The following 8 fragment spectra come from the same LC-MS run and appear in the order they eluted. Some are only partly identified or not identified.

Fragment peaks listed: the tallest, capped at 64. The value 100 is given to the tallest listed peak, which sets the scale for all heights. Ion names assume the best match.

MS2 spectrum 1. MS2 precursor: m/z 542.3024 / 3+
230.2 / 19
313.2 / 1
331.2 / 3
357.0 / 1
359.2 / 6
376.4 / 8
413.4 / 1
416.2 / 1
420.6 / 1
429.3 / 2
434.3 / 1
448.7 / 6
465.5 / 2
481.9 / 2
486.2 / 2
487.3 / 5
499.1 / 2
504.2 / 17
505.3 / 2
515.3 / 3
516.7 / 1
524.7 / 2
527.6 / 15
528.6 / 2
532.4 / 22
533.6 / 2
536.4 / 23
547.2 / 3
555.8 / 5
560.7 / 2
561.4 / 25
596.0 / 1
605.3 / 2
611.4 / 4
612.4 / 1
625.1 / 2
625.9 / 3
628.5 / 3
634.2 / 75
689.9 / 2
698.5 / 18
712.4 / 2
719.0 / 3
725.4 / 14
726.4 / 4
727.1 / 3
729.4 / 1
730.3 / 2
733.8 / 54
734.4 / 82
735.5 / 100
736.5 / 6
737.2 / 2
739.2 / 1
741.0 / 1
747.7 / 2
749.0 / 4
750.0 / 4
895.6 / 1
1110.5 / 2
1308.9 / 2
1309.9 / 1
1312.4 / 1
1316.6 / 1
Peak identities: none
Match: no peptide assigned
Precursor neutral mass: 1623.885 Da

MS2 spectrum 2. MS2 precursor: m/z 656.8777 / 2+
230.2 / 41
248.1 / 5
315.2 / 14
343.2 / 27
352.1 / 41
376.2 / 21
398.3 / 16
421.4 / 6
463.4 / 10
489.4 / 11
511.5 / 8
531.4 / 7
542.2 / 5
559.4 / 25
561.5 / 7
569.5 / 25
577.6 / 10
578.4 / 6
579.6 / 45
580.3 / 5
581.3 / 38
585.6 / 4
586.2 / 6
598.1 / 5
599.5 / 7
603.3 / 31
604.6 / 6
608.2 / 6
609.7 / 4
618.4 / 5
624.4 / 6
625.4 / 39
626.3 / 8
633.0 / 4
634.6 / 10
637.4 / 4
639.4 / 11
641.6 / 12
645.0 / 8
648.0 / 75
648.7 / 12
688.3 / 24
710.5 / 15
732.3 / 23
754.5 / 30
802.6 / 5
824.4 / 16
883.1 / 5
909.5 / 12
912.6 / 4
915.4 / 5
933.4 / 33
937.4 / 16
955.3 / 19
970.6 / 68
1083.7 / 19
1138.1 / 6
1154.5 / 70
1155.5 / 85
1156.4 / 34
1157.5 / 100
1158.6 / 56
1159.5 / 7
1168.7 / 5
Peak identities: y1 = 376.2, y2 = 489.4, y3 = 603.3, y4 = 732.3, y6 = 970.6, b1 = 343.2, b3 = 581.3, b5 = 824.4, b6 = 937.4, a1 = 315.2, a6 = 909.5, prec-H2O 2+ = 648.0
Match: [TMT6plex]-ISEENIK[TMT6plex], carrying a sodium ion in place of a proton (+21.982 Da) at an undetermined site, very likely
Precursor neutral mass: 1311.741 Da

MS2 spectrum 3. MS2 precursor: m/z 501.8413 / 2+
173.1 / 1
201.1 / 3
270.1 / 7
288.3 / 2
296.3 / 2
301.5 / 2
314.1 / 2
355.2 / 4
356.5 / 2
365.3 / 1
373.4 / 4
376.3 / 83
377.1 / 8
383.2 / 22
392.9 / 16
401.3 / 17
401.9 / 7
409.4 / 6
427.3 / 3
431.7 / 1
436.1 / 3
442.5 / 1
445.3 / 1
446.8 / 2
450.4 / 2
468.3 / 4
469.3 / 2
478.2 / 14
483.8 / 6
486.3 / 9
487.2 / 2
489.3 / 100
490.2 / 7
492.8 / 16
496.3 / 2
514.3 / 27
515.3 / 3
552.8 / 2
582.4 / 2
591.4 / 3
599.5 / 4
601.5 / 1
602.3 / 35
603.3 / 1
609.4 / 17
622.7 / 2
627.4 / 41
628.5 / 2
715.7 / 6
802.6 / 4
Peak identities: y1 = 376.3, y2 = 489.3, y3 = 602.3, y5 = 802.6, y5 2+ = 401.9, b2 = 201.1, b3 = 288.3, b4 = 401.3, b5 = 514.3, b6 = 627.4, y5-H2O 2+ = 392.9, b3-H2O = 270.1, b4-H2O = 383.2, b6-H2O = 609.4, a5 = 486.3, a6 = 599.5, prec-H2O 2+ = 492.8, y1 isotope = 377.1, y2 isotope = 490.2, b5 isotope = 515.3, y3 isotope = 603.3, b6 isotope = 628.5
Match: LSSLLIK[TMT6plex], very likely
Formula: C44[13C]4H88N9[15N]O12
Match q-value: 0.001
Precursor neutral mass: 1001.668 Da

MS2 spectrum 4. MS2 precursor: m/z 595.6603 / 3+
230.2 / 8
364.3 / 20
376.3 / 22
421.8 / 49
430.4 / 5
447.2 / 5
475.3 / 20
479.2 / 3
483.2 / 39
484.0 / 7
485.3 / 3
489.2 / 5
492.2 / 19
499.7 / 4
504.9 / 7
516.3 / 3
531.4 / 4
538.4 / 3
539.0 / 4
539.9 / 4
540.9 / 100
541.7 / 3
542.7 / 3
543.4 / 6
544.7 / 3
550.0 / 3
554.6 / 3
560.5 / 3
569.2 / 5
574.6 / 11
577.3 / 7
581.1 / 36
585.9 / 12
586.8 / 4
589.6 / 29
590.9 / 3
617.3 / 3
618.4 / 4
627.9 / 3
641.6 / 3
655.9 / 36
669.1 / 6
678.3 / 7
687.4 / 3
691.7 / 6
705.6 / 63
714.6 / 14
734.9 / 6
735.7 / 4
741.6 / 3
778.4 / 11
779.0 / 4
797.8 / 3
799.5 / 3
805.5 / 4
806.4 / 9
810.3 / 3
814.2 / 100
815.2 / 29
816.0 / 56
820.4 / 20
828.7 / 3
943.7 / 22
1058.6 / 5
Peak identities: y1 = 376.3, y2 = 475.3, y4 2+ = 364.3, y5 2+ = 421.8, y9 2+ = 627.9, y11 2+ = 734.9, b2 = 430.4, b3 = 531.4, b4 = 618.4, b6 = 828.7, b7 = 943.7, b8 = 1058.6, b10 2+ = 655.9, b11 2+ = 705.6, prec-H2O 3+ = 589.6
Match: [TMT6plex]-SLTSPLDDTEVK[TMT6plex], carrying a sodium ion in place of a proton (+21.982 Da) at an undetermined site, very likely
Precursor neutral mass: 1783.959 Da

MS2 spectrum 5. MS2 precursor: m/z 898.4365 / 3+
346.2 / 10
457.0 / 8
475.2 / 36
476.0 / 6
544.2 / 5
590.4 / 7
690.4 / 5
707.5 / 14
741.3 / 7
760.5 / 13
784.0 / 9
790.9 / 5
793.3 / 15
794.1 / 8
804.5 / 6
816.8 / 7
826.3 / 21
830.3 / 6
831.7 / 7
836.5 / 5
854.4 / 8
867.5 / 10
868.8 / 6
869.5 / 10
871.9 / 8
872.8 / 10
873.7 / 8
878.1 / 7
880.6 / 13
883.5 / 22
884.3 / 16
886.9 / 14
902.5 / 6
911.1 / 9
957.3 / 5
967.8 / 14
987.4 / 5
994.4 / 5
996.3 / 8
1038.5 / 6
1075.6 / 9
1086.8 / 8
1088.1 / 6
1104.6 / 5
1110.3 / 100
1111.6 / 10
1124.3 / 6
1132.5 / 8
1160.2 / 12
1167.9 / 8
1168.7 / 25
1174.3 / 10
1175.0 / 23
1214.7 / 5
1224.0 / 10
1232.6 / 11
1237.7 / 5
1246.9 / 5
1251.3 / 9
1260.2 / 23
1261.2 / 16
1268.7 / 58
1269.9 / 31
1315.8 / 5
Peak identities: none
Match: no confident match
Precursor neutral mass: 2692.288 Da

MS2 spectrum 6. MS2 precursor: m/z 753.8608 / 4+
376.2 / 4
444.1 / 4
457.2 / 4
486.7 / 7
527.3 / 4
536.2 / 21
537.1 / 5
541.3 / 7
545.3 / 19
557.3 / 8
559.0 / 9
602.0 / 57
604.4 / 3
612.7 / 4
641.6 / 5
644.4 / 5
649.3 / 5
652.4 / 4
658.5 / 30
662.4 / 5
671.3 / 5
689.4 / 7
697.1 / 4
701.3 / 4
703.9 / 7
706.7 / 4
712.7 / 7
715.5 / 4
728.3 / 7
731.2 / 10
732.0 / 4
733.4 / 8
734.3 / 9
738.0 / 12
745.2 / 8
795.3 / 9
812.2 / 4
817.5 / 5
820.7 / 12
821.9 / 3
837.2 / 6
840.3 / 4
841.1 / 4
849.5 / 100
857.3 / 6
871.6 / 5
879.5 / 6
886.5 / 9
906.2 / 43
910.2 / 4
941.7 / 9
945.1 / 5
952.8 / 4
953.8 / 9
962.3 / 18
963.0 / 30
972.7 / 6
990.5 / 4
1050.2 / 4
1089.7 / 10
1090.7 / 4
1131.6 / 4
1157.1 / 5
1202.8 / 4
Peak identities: y4 = 457.2, y15 2+ = 820.7, y16 2+ = 849.5, y17 2+ = 906.2, y18 2+ = 962.3, b3 = 557.3, b4 = 644.4, b8 = 990.5, b9 = 1089.7, b9 2+ = 545.3, b10 = 1202.8, b10 2+ = 602.0, b11 2+ = 658.5, b14 2+ = 795.3, y18-H2O 2+ or y18-NH3 2+ = 953.8, b9 isotope = 1090.7
Match: [TMT6plex]-LTLSGSDSVILGDTTNGANDEEDGQPR with a sodium ion in place of a proton (+21.982 Da) (unlocalised), very likely
Precursor neutral mass: 3011.414 Da

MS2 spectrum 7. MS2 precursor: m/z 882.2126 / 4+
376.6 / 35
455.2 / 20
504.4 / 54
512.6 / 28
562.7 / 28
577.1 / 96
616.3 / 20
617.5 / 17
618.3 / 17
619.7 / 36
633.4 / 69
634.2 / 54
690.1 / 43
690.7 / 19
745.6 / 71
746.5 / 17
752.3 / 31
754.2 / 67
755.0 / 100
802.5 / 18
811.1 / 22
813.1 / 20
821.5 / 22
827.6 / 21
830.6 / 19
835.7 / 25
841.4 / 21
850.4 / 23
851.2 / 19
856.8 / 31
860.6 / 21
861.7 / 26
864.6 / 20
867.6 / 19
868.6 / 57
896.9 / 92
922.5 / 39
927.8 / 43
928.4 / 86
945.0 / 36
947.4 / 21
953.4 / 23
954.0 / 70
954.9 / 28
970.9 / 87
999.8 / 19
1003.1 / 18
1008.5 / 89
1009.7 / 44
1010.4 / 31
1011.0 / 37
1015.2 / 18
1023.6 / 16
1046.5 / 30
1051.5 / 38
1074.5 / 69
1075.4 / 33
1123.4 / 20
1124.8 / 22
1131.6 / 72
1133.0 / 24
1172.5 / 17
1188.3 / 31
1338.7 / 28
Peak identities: none
Match: no confident match
Precursor neutral mass: 3524.821 Da

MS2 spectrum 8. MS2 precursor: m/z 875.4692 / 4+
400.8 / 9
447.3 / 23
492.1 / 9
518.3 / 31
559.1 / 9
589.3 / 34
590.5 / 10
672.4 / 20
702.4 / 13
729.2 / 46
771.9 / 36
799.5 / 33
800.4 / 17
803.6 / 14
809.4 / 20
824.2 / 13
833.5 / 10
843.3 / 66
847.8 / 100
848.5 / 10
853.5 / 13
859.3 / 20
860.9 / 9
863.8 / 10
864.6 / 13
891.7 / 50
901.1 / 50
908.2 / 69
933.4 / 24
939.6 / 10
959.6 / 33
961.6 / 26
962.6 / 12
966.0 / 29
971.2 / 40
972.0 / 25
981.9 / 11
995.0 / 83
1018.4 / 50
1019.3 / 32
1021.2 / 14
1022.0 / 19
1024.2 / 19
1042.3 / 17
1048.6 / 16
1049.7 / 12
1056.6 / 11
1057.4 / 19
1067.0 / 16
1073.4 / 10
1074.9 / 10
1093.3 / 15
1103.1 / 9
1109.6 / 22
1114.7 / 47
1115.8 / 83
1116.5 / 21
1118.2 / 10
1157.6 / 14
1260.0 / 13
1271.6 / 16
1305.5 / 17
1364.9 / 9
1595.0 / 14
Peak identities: y2 = 447.3, y3 = 518.3, y4 = 589.3, y5 = 702.4, y6 = 799.5, y7 = 959.6, y13 2+ = 843.3, y14 2+ = 1022.0, y15 2+ = 1057.4, y17 3+ = 771.9, y21 2+ = 1364.9, y25 3+ = 1067.0, b4 = 672.4, b13 2+ = 908.2, b8-NH3 = 1056.6, y4 isotope = 590.5, y6 isotope = 800.4
Match: [TMT6plex]-AEEIVNGMIEAAK[TMT6plex]PVYTQDC[Carbamidomethyl]PLAAAK[TMT6plex] and a sodium ion in place of a proton (+21.982 Da), position not fixed by the fragments, very likely
Precursor neutral mass: 3497.848 Da

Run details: The study's record names Homo sapiens and Mus musculus. Experimental condition: material: sorted blood reticulocytes; method: TMT multiplexed, SPS-MS3 with FAIMS; fraction: BPRP fraction 01. Protein cleavage by trypsin. Fragmentation was done with CID. Low-resolution MS/MS; allow 0.5 m/z on fragment masses.